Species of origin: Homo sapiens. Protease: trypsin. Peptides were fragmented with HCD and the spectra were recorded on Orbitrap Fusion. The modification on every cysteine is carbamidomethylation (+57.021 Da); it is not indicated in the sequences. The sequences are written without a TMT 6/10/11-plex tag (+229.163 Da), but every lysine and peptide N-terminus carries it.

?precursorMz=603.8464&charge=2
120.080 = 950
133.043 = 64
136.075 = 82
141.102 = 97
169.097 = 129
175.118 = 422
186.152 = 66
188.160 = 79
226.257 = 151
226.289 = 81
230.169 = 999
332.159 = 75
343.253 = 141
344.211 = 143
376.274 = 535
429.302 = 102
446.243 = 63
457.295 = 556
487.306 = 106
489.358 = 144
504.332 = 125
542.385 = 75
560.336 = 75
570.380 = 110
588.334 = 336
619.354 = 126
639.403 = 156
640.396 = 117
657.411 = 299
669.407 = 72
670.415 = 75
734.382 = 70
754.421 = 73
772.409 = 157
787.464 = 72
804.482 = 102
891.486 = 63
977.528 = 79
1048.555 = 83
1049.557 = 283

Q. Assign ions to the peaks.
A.
175.12	y1+ +R
619.35	y5+
344.21	b1+ +N
457.30	b2+ +L
588.33	b3+ +M
772.41	b5+ +PS
429.30	a2+
560.34	a3+
332.16	internal PSF
120.08	immonium F
230.17	intact tag

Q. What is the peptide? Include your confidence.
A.
* NLMPSFIR | 0.95

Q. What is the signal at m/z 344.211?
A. Ion b1+ is the peak at m/z 344.211: the first residue (N), charge 1+.

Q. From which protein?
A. Protein salvador homolog 1 (SAV1, Q9H4B6), residues 32 to 39.

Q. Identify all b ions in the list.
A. b1, b2, b3 and b5.